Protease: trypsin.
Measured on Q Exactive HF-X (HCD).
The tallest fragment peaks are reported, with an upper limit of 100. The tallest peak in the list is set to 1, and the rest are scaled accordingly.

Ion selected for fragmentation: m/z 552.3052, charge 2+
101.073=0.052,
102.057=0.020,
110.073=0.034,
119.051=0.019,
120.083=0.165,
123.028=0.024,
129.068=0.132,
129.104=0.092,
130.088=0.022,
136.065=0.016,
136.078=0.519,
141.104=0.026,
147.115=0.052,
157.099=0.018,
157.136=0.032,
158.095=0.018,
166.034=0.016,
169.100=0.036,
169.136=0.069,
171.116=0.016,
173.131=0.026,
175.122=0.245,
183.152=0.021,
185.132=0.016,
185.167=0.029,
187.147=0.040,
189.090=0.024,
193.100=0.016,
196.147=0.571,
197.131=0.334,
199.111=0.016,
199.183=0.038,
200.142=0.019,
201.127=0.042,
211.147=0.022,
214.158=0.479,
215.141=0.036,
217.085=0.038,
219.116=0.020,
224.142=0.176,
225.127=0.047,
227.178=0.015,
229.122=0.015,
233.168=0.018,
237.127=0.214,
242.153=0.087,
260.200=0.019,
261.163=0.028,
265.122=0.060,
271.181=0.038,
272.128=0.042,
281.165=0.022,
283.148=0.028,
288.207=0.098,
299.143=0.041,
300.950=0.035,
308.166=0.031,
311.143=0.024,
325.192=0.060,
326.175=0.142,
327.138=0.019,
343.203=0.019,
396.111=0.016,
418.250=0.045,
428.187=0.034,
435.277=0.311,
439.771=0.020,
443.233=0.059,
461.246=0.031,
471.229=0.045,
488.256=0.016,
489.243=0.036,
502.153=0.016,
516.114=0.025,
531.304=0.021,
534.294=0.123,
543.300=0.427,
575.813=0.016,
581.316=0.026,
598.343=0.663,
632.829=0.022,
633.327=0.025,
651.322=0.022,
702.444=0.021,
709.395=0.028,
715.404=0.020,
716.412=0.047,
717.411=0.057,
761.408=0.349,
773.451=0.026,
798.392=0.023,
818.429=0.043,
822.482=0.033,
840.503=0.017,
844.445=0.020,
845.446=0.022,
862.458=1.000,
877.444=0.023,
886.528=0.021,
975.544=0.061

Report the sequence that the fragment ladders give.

Taking the precursor at m/z 552.3052 with its charge of 2+, we get a neutral mass of 1102.596 Da.

y fragments, read from the C-terminus, starting with one water and one proton (19.018):
y1 175.122: +156.104 = R
y2 288.207: +113.085 = L/I
y3 435.277: +147.070 = F
y4 598.343: +163.066 = Y
y5 761.408: +163.065 = Y
y6 862.458: +101.050 = T
y7 975.544: +113.086 = L/I
Spacing between the final y ion and MH+: 128.06 = Q

Stepping through the b ions from the N-terminus, beginning from a proton (1.007):
b2 242.153: +241.146 = perhaps L/I + Q (order unknown)
b3 343.203: +101.050 = T

Sequence matched: QITYYFIR (theoretical mass 1102.581 Da). The steps do not tell L from I, so the letters chosen there are not shown by the ladders.

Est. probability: 99%
Peak assignments: 175.12 [y1]; 288.21 [y2]; 435.28 [y3]; 598.34 [y4]; 761.41 [y5]; 862.46 [y6]; 975.54 [y7]; 242.15 [b2]; 343.20 [b3]; 158.10 [y1-NH3]; 271.18 [y2-NH3]; 418.25 [y3-NH3]; 581.32 [y4-NH3]; 844.45 [y6-H2O]; 224.14 [b2-H2O]; 225.13 [b2-NH3]; 325.19 [b3-H2O]; 326.18 [b3-NH3]; 488.26 [b4-H2O]; 489.24 [b4-NH3]; 651.32 [b5-H2O]; 798.39 [b6-H2O]; 101.07 [a1]; 214.16 [a2]; 543.30 [parent-H2O++]; 187.15 [internal-IT-CO]; 197.13 [internal-IT-H2O]; 215.14 [internal-IT]; 233.17 [internal-FI-CO]; 237.13 [internal-TY-CO]; 261.16 [internal-FI]; 265.12 [internal-TY]; 283.15 [internal-YF-CO]; 299.14 [internal-YY-CO]; 311.14 [internal-YF]; 327.14 [internal-YY]; 428.19 [internal-TYY]; 120.08 [immonium F]; 136.08 [immonium Y]; 845.45 [y6-H2O iso1]